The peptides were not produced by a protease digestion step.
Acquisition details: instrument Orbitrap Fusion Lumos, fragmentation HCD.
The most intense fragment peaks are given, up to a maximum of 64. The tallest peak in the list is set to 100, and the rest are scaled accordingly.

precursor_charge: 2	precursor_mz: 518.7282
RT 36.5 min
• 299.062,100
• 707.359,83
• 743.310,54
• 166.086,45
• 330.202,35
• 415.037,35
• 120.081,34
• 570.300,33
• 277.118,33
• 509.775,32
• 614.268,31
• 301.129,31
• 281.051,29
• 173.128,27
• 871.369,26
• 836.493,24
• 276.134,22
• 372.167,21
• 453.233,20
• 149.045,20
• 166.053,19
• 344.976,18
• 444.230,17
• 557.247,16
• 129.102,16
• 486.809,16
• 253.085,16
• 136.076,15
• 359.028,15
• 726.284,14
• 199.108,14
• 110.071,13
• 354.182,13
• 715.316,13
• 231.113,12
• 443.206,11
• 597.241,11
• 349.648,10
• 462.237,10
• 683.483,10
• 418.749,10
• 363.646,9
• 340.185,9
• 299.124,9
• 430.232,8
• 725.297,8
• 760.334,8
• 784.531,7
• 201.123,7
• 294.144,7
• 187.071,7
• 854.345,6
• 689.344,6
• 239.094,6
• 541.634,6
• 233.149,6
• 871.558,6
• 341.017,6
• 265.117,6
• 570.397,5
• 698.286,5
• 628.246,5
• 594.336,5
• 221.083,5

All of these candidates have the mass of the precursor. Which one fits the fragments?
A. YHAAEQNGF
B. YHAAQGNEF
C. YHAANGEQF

The answer is YHAANGEQF, option C.

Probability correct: 0.99
Peak labels: y1 166.086, y2 294.144, b2 301.129, b3 372.167, b4 443.206, b5 557.247, b6 614.268, b7 743.310, b8 871.369, y2-H2O 276.134, y2-NH3 277.118, b6-NH3 597.241, b6-NH3²⁺ 299.124, b7-H2O 725.297, b7-NH3 726.284, b7-NH3²⁺ 363.646, b8-NH3 854.345, a7 715.316, immonium H 110.071, immonium F 120.081, immonium Y 136.076
Probably co-isolated: SIKKLITSM[Oxidation] (2+, m/z 518.81): y1 166.053, b2 201.123, y2 253.085, b5 570.397, b6 683.483, b7 784.531, y7 836.493, b8 871.558